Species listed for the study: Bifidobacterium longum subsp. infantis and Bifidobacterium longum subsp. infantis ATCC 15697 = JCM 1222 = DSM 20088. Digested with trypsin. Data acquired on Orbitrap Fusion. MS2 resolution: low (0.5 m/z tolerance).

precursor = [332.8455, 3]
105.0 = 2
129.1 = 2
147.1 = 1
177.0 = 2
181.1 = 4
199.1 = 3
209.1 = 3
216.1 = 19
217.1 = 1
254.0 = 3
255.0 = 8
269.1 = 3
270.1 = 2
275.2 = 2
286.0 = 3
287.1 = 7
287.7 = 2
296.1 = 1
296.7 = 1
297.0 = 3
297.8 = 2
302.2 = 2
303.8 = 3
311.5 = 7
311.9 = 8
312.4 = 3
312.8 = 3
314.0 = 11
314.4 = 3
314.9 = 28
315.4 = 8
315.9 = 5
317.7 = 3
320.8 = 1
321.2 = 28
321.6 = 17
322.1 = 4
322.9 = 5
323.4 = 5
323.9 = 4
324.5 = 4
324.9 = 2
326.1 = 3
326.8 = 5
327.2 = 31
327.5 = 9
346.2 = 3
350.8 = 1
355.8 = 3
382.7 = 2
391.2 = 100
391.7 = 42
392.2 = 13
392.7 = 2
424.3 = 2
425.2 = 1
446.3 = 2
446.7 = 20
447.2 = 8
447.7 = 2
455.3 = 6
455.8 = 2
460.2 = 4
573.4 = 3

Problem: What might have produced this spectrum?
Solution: SQAHINAGAK, almost certain

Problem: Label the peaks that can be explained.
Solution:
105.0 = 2 ?
129.1 = 2 ?
147.1 = 1 ?
177.0 = 2 ?
181.1 = 4 ?
199.1 = 3 ?
209.1 = 3 ?
216.1 = 19 b2
217.1 = 1 ?
254.0 = 3 ?
255.0 = 8 ?
269.1 = 3 ?
270.1 = 2 ?
275.2 = 2 ?
286.0 = 3 ?
287.1 = 7 ?
287.7 = 2 ?
296.1 = 1 ?
296.7 = 1 ?
297.0 = 3 ?
297.8 = 2 ?
302.2 = 2 ?
303.8 = 3 ?
311.5 = 7 ?
311.9 = 8 ?
312.4 = 3 ?
312.8 = 3 ?
314.0 = 11 ?
314.4 = 3 ?
314.9 = 28 ?
315.4 = 8 ?
315.9 = 5 ?
317.7 = 3 ?
320.8 = 1 ?
321.2 = 28 ?
321.6 = 17 ?
322.1 = 4 ?
322.9 = 5 ?
323.4 = 5 ?
323.9 = 4 ?
324.5 = 4 ?
324.9 = 2 ?
326.1 = 3 ?
326.8 = 5 ?
327.2 = 31 parent-H2O 3+
327.5 = 9 ?
346.2 = 3 y4
350.8 = 1 ?
355.8 = 3 ?
382.7 = 2 ?
391.2 = 100 y8 2+
391.7 = 42 ?
392.2 = 13 ?
392.7 = 2 ?
424.3 = 2 b4
425.2 = 1 ?
446.3 = 2 ?
446.7 = 20 ?
447.2 = 8 ?
447.7 = 2 ?
455.3 = 6 ?
455.8 = 2 ?
460.2 = 4 y5
573.4 = 3 y6

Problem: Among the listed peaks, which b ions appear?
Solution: b2 and b4.

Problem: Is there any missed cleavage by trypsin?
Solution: Zero missed sites.